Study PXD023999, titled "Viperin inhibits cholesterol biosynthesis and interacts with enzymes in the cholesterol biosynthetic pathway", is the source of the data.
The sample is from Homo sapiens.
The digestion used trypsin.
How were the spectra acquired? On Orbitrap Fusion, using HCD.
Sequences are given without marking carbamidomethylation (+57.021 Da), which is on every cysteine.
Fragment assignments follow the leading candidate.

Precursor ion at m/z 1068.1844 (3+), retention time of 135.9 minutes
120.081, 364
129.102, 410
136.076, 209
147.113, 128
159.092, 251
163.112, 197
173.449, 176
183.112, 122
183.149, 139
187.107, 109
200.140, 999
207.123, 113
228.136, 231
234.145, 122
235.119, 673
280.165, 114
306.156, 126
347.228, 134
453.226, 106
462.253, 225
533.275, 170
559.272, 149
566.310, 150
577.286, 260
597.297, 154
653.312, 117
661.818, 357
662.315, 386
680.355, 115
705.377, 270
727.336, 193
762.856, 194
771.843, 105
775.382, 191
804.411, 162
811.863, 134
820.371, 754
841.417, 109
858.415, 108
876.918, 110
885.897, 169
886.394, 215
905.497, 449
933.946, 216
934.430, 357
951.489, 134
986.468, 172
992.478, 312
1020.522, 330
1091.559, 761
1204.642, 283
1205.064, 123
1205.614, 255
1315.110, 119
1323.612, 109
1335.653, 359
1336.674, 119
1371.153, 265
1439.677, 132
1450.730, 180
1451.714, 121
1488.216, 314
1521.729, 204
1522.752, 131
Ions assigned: 200.14 (a2); 1091.56 (y10); 905.50 (y8); 129.10 (y1-H2O); 120.08 (Imm-F); 1020.52 (y9); 1204.64 (y11); 705.38 (y6); 577.29 (y5); 228.14 (b2); 462.25 (b4); 933.95 (b16++); 1521.73 (y14); 775.38 (b13++); 1450.73 (y13); 533.28 (b5); 566.31 (internal PHAFI); 559.27 (y5-H2O); 347.23 (y3); 147.11 (y1); 306.16 (internal PHA); 1205.06 (y21++); 234.15 (y2); 680.36 (b6); 453.23 (internal PHAF)
Proposed peptide: NIPHAFITHFNQEMADMIADSLKDDLSK with an M+1 precursor - 0.95
Modifications: none
Elemental formula: C140H217N37O45S2
Calculated monoisotopic mass: 3200.5271 Da
Share of listed intensity explained: 45%
Bond coverage: 18 of 27
From protein: Lipid droplet-associated hydrolase (LDAH, Q9H6V9)
Position in protein: 297-324
Species: Homo sapiens